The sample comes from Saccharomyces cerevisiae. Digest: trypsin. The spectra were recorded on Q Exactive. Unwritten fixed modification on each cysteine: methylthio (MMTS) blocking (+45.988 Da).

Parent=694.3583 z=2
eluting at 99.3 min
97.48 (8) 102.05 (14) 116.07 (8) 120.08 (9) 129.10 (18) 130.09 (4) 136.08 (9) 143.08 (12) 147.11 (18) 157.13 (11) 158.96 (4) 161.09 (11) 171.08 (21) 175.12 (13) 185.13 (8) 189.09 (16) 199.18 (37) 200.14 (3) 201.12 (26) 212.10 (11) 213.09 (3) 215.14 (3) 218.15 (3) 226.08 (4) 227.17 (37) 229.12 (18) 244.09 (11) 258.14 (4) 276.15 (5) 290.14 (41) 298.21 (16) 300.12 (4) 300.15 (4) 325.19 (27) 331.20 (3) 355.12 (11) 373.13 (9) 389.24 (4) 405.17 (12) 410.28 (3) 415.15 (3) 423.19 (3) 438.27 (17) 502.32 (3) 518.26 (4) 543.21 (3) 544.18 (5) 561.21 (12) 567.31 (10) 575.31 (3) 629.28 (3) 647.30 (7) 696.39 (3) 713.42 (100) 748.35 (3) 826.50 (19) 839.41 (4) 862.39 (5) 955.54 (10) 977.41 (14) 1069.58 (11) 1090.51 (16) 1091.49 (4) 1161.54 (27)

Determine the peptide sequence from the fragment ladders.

For precursor m/z 694.3583 and charge 2+: neutral mass 1386.702 Da.

y series, read from the C-terminus, starting from water plus a proton (19.018):
y1 175.12: +156.10 = R
y2 290.14: +115.02 = D
y3 405.17: +115.03 = maybe D
y4 518.26: +113.09 = L/I
y5 647.30: +129.04 = E
y6 748.35: +101.05 = T
y7 862.39: +114.04 = N
y8 977.41: +115.02 = D
y9 1090.51: +113.10 = L/I
y10 1161.54: +71.03 = A
Going from the last y ion to the whole peptide (MH+): 226.17 = maybe L/I + L/I

b ions, from the N-terminus, starting at a proton (1.007):
b2 227.17: +226.16 = maybe L/I + L/I
b3 298.21: +71.04 = A

What the steps support is {226.16}ALDNTEL{115.03}DR; they leave the rest open. I and L are not distinguished.

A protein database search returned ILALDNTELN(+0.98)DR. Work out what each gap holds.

Gap 226.16 -> IL (226.168)
Gap 115.03 -> N(+0.98) (115.027)
Peptide mass: 1386.699 Da (calculated).

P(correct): 99%
Matched peaks: y1 at 175.12, y2 at 290.14, y3 at 405.17, y4 at 518.26, y5 at 647.30, y6 at 748.35, y7 at 862.39, y8 at 977.41, y9 at 1090.51, y10 at 1161.54, b2 at 227.17, b3 at 298.21, y7-NH3^2 at 423.19, a2 at 199.18, int(ALD) at 300.15, E immonium at 102.05
Looks chimeric with: STENEIPNLIEK, charge 2, m/z 693.86; its peaks: y1 at 147.11, b2 at 189.09, y2 at 276.15, y3 at 389.24, y4 at 502.32, b5 at 561.21, y6 at 713.42, y7 at 826.50, y9 at 1069.58